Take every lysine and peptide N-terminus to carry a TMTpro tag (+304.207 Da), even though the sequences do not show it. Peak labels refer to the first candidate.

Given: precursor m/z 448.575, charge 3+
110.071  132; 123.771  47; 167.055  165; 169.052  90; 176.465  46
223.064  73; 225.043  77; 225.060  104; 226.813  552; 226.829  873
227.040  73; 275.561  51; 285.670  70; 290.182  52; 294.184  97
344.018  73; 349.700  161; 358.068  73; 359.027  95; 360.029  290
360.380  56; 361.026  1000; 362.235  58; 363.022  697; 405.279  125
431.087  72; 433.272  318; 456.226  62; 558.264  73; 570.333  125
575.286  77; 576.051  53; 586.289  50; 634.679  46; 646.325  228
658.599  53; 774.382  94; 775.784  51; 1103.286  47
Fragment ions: 575.286 is y5, 646.325 is y6, 774.382 is y7, 456.226 is y8^2+, 362.235 is b1, 433.272 is b2, 570.333 is b3, 285.670 is b3^2+, 349.700 is b4^2+, 558.264 is y5-NH3, 405.279 is a2, 110.071 is imm. H
First choice: GAHQAQQSGR (near certain, 99%)
PTMs: only the fixed ones
Molecular formula: C48[13C]7H91N19[15N]2O18
Calculated monoisotopic mass: 1342.7026 Da
Measured neutral mass: 1342.703 Da

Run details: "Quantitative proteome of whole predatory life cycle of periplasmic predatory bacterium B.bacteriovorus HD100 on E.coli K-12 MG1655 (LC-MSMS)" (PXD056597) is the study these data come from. Sample organism: Bdellovibrio bacteriovorus HD100. Conditions of this sample: strain: HD100 and K-12 MG1655; material: cell pellet; genotype: wild type; medium: Ca/HEPES buffer. The sample was digested using trypsin. Instrument of acquisition: Orbitrap Fusion Lumos.